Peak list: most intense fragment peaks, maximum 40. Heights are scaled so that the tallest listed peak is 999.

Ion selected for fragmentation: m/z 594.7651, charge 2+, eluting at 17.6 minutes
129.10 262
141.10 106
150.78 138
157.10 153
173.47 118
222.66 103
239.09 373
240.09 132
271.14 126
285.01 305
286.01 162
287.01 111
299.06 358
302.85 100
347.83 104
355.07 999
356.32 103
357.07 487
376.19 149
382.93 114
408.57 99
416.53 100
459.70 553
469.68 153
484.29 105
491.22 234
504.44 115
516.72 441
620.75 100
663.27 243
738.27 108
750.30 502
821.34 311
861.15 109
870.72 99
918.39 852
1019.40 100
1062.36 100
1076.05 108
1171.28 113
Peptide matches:
1) GVNPASGDDGGSR | high, 99%
Modified residues: none; Formula: C45H73N17O21; Bond coverage: 7 of 12; Protein: ARID domain-containing protein (CHLRE_12g508050v5, A0A2K3D2T6)
Assigned peaks: 376.19 (y4), 491.22 (y5), 663.27 (y7), 750.30 (y8), 821.34 (y9), 918.39 (y10), 459.70 (y10++), 516.72 (y11++), 157.10 (b2), 271.14 (b3), 129.10 (a2)

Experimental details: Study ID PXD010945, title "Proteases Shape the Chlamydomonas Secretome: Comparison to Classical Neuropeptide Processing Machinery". Sample organism: Chlamydomonas reinhardtii. Soluble secretome of mating Chlamydomonas reinhardtii gametes (plus and minus mixed) was analysed to find proteases and cleaved extracellular matrix proteins such as pherophorins. Proteins were fractionated by SDS-PAGE gel slices and identified by LC-MS/MS. Runs are replicate secretome preparations without a comparison between conditions. Experimental condition: material: soluble secretome of mating gametes; extract: SDS-PAGE gel slice, tryptic digest. Digested with trypsin. Which instrument? Orbitrap Fusion.